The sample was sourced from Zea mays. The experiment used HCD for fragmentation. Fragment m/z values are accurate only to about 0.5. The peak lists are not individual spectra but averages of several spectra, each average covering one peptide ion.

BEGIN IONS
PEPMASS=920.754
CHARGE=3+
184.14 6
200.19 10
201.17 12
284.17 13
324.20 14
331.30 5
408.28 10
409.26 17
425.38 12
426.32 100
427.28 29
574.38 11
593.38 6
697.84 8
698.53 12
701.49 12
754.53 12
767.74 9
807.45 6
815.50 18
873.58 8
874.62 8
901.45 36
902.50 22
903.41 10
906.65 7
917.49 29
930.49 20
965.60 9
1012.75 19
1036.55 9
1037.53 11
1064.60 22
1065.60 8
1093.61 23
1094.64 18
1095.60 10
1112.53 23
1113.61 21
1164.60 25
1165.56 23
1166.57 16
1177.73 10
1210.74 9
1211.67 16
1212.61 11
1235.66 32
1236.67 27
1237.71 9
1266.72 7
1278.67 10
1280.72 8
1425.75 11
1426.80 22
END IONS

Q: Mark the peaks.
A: 324.20 b2, 408.28 y4-H2O or y8++, 409.26 y4-NH3, 425.38 b3, 426.32 y4, 427.28 y4 isotope, 697.84 b12-H2O++, 701.49 y7, 754.53 b13-H2O++, 815.50 y8, 901.45 b7, 902.50 b7 isotope, 930.49 y9, 1093.61 y10, 1112.53 b9, 1164.60 y11, 1165.56 y11 isotope, 1211.67 b10, 1212.61 b10 isotope, 1235.66 y12, 1236.67 y12 isotope

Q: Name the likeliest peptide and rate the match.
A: HWTTMDEPNVNSIAAYDNGAFPPGR
How sure: near certain

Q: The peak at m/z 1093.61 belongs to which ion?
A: That's y10 at m/z 1093.61, in other words the last 10 residues (YDNGAFPPGR), charge 1+.

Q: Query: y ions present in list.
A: y4, y7, y8, y9, y10, y11 and y12.

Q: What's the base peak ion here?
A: m/z 426.32 corresponds to y4, i.e. the last 4 residues (PPGR), charge 1+.